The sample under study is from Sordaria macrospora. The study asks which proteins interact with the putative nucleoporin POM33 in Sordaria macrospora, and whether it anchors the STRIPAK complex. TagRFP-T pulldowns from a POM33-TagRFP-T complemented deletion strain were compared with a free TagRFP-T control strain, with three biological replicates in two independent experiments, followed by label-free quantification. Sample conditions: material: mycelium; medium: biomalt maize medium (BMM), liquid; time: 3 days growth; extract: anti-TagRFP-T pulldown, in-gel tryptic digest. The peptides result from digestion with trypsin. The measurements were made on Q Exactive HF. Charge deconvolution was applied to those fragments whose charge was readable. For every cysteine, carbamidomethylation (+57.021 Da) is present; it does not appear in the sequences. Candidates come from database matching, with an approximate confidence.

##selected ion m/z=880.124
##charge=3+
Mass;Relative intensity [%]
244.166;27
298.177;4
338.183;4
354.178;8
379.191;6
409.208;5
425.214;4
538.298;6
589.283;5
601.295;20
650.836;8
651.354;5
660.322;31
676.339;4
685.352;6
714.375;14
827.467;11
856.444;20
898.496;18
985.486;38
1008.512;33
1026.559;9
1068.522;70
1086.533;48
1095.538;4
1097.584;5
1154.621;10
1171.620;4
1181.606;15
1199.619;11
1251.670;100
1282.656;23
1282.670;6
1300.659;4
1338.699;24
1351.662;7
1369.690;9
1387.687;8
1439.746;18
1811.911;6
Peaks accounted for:
mz,ion
244.166,y2 +PK
601.295,y5 +NQD
714.375,y6 +I
827.467,y7 +L
898.496,y8 +A
1026.559,y9 +Q
1097.584,y10 +A
1154.621,y11 +G
1251.670,y12 +P
1338.699,y13 +S
1439.746,y14 +T
338.183,b3 +SLH
589.283,b5 +HN
660.322,b6 +A
379.191,b7^2+ +P
856.444,b8 +V
985.486,b9 +E
1086.533,b10 +T
1199.619,b11 +I
1300.659,b12 +T
650.836,b12^2+
1387.687,b13 +S
1811.911,b18
1068.522,b10-H2O
1181.606,b11-H2O
1282.656,b12-H2O
1369.690,b13-H2O
685.352,b13-H2O^2+
1171.620,a11
354.178,PGAQ internal
425.214,PGAQA internal
538.298,PGAQAL internal
Best candidate: SLHHNAPVETITSPGAQALINQDPK
Estimated confidence: very high, 99%
Other candidates: none
Modifications: none
Molecular formula: C114H184N34O38
Monoisotopic mass: 2637.3511 Da
Backbone bonds with an ion: 18 of 24
Source protein: Uncharacterized protein (SMACR_08401, A0A8S8ZA57)
Precursor neutral mass: 2637.350 Da